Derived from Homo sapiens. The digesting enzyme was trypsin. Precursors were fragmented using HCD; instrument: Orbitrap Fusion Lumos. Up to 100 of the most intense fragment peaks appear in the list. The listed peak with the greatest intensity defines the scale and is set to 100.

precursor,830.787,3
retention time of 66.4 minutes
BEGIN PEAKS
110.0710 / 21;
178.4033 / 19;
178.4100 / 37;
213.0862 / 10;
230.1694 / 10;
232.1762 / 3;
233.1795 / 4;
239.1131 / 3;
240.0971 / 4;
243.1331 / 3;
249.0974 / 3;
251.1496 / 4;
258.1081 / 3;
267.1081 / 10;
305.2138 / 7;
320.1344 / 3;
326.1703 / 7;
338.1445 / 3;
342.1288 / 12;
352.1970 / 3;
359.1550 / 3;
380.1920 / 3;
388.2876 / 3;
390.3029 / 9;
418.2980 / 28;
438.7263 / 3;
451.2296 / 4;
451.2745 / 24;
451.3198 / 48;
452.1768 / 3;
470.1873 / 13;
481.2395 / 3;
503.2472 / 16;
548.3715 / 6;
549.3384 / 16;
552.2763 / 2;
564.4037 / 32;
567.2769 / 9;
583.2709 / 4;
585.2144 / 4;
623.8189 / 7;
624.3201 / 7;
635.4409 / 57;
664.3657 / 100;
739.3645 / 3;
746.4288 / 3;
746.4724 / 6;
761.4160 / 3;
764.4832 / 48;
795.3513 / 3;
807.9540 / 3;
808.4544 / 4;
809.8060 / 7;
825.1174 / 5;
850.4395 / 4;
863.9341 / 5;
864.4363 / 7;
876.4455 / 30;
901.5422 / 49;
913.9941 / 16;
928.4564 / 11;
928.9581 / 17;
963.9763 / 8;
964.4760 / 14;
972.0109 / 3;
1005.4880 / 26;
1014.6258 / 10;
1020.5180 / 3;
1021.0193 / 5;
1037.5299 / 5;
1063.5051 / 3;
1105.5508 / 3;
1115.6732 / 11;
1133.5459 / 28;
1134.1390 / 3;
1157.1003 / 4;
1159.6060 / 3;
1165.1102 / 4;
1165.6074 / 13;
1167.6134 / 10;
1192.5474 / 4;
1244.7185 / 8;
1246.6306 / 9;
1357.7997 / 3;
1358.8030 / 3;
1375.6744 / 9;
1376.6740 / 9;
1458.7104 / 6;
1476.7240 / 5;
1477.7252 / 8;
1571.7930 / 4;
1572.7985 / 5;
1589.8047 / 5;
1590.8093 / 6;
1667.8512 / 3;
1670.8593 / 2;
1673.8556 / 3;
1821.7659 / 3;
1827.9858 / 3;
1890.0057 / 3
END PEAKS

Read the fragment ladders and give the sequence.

The uncharged mass of the precursor at m/z 830.787 (3+) is 2489.339 Da.

With water plus a proton (19.018) as the starting point, the y ladder from the C-terminus reads:
y1 451.3198: +432.3020 = K(+304.21)
y2 564.4037: +113.0839 = L/I
y3 635.4409: +71.0372 = A
y4 764.4832: +129.0423 = E
y5 901.5422: +137.0590 = H
y6 1014.6258: +113.0836 = L/I
y7 1115.6732: +101.0474 = T
y8 1244.7185: +129.0453 = E
y9 1357.7997: +113.0812 = L/I
How far from the last y ion to MH+? 1132.55 = an unresolved gap

In the b series, reading runs from the N-terminus and begins at a proton (1.007):
b1 418.2980: +417.2907 = L/I with the terminal +304.21
b2 549.3384: +131.0404 = M
b3 664.3657: +115.0273 = D
b4 761.4160: +97.0503 = P
b5 876.4455: +115.0295 = D
b6 1005.4880: +129.0425 = E
b7 1133.5459: +128.0579 = Q
b8 1246.6306: +113.0847 = L/I
b9 1375.6744: +129.0438 = E
b10 1476.7240: +101.0496 = T
b11 1589.8047: +113.0807 = L/I

The matching peptide is (+304.21)-IMDPDEQLETLHEALK(+304.21); 2489.333 Da is its calculated mass. These steps cannot tell L from I.

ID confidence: 99%
Interpreted peaks: 110.0710 is imm. H, 213.0862 is internal-DP, 239.1131 is internal-HE-CO, 240.0971 is internal-EQ-H2O, 243.1331 is internal-LE, 249.0974 is internal-HE-H2O, 251.1496 is internal-LH, 258.1081 is internal-EQ, 267.1081 is internal-HE, 305.2138 is cleaved tag, 320.1344 is internal-HEA-H2O, 338.1445 is internal-HEA, 342.1288 is internal-PDE, 352.1970 is internal-TLH, 380.1920 is internal-LHE, 390.3029 is a1, 418.2980 is b1, 451.2296 is internal-LHEA, 451.2745 is y5 2+, 451.3198 is y1, 470.1873 is internal-PDEQ, 481.2395 is internal-ETLH, 549.3384 is b2, 564.4037 is y2, 583.2709 is internal-PDEQL, 635.4409 is y3, 664.3657 is b3, 746.4724 is y4-H2O, 761.4160 is b4, 764.4832 is y4, 807.9540 is y11 2+, 808.4544 is y11 2+ isotope, 863.9341 is b12 2+, 864.4363 is b12 2+ isotope, 876.4455 is b5, 901.5422 is y5, 913.9941 is y13 2+, 928.4564 is b13 2+, 928.9581 is b13 2+ isotope, 963.9763 is b14 2+, 964.4760 is b14 2+ isotope, 1005.4880 is b6, 1014.6258 is y6, 1020.5180 is b15 2+, 1021.0193 is b15 2+ isotope, 1105.5508 is a7, 1115.6732 is y7, 1133.5459 is b7, 1244.7185 is y8, 1246.6306 is b8, 1357.7997 is y9, 1358.8030 is y9 isotope, 1375.6744 is b9, 1376.6740 is b9 isotope, 1458.7104 is b10-H2O, 1476.7240 is b10, 1477.7252 is b10 isotope, 1571.7930 is b11-H2O, 1572.7985 is b11-H2O isotope, 1589.8047 is b11, 1590.8093 is b11 isotope